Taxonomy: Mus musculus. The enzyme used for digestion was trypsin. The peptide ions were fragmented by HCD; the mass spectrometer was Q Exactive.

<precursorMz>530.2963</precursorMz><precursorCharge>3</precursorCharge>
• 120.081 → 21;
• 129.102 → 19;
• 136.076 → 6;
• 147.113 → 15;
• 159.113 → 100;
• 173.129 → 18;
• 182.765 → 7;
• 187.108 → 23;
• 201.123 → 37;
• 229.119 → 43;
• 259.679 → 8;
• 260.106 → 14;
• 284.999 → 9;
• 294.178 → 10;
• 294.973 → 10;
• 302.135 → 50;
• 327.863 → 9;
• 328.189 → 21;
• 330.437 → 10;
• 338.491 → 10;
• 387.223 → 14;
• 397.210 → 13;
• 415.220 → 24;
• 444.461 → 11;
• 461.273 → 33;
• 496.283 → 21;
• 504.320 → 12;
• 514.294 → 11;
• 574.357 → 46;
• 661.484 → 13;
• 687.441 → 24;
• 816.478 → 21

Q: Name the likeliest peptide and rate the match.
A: SVDLVMQELINTVK [99%]

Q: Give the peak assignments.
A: 129.10: y1-H2O, 147.11: y1, 159.11: a2, 173.13: int. TV-CO, 187.11: b2, 201.12: int. TV, 229.12: int. DL, 260.11: int. MQ, 302.14: b3, 328.19: int. VDL, 387.22: a4, 397.21: b4-H2O, 415.22: b4, 461.27: y4, 496.28: b5-H2O, 514.29: b5, 574.36: y5, 687.44: y6, 816.48: y7

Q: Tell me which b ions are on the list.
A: b2, b3, b4 and b5.